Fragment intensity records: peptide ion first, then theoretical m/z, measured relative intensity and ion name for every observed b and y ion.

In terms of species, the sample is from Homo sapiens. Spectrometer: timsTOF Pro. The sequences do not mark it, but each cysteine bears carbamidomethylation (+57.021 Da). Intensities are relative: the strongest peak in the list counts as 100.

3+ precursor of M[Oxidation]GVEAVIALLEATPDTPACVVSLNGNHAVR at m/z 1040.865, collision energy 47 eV
304.13 / 73% <b3>
345.22 / 20% <y3>
433.18 / 40% <b4>
482.28 / 16% <y4>
484.26 / 35% <y9(2+)>
504.21 / 100% <b5>
596.33 / 7% <y5>
603.28 / 48% <b6>
653.35 / 22% <y6>
663.34 / 37% <y12(2+)>
716.36 / 42% <b7>
747.39 / 58% <y14(2+)>
767.39 / 24% <y7>
787.40 / 76% <b8>
797.91 / 31% <y15(2+)>
880.47 / 42% <y8>
900.49 / 36% <b9>
903.95 / 82% <y17(2+)>
954.47 / 37% <y18(2+)>
967.51 / 7% <y9>
989.99 / 36% <y19(2+)>
1013.57 / 32% <b10>
1054.51 / 34% <y20(2+)>
1066.58 / 36% <y10>
1111.06 / 74% <y21(2+)>
1142.61 / 31% <b11>
1165.64 / 22% <y11>
1167.60 / 56% <y22(2+)>
1203.12 / 29% <y23(2+)>
1213.65 / 13% <b12>
1259.66 / 37% <y24(2+)>
1309.19 / 46% <y25(2+)>
1314.70 / 18% <b13>
1325.67 / 20% <y12>
1344.71 / 32% <y26(2+)>
1396.71 / 8% <y13>
1411.75 / 22% <b14>
1493.76 / 7% <y14>

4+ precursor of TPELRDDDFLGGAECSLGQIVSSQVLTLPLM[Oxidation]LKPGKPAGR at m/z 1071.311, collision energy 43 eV
400.23 / 46% <y4>
630.30 / 60% <b11(2+)>
640.88 / 34% <y12(2+)>
682.40 / 8% <y7>
694.33 / 52% <b13(2+)>
697.42 / 79% <y13(2+)>
747.94 / 50% <y14(2+)>
758.85 / 27% <b14(2+)>
804.49 / 40% <y15(2+)>
838.86 / 59% <b15(2+)>
854.02 / 22% <y16(2+)>
918.05 / 59% <y17(2+)>
961.57 / 18% <y18(2+)>
1005.08 / 53% <y19(2+)>
1031.46 / 35% <b19(2+)>
1054.62 / 11% <y20(2+)>
1088.00 / 26% <b20(2+)>
1089.48 / 38% <b9>
1111.16 / 22% <y21(2+)>
1137.54 / 100% <b21(2+)>
1181.06 / 80% <b22(2+)>
1203.70 / 34% <y23(2+)>
1260.24 / 17% <y24(2+)>
1288.60 / 61% <b24(2+)>
1303.76 / 64% <y25(2+)>
1394.68 / 37% <b26(2+)>

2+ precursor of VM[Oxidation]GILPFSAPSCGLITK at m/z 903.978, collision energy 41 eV
247.11 / 48% <b2>
248.16 / 7% <y2>
304.13 / 57% <b3>
417.22 / 100% <b4>
530.30 / 43% <b5>
627.35 / 16% <b6>
774.42 / 41% <b7>
778.41 / 24% <y7>
861.45 / 8% <b8>
875.47 / 67% <y8>
932.49 / 14% <b9>
946.50 / 39% <y9>
1033.53 / 17% <y10>
1180.60 / 14% <y11>
1277.66 / 30% <y12>
1390.74 / 16% <y13>
1446.71 / 7% <b14>
1560.85 / 19% <y15>

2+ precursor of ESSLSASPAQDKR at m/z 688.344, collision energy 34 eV
303.21 / 65% <y2>
417.20 / 75% <b4>
504.23 / 72% <b5>
546.30 / 46% <y4>
575.27 / 36% <b6>
714.39 / 100% <y6>
801.42 / 64% <y7>
830.39 / 47% <b9>
872.46 / 35% <y8>
959.49 / 9% <y9>
1072.57 / 45% <y10>
1159.61 / 26% <y11>

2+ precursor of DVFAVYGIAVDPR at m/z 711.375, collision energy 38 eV
215.10 / 11% <b2>
272.17 / 55% <y2>
362.17 / 100% <b3>
387.20 / 7% <y3>
433.21 / 58% <b4>
486.27 / 15% <y4>
532.28 / 22% <b5>
557.30 / 43% <y5>
670.39 / 17% <y6>
695.34 / 7% <b6>
727.41 / 39% <y7>
752.36 / 5% <b7>
890.47 / 57% <y8>
936.48 / 2% <b9>
989.54 / 15% <y9>
1060.58 / 6% <y10>
1207.65 / 9% <y11>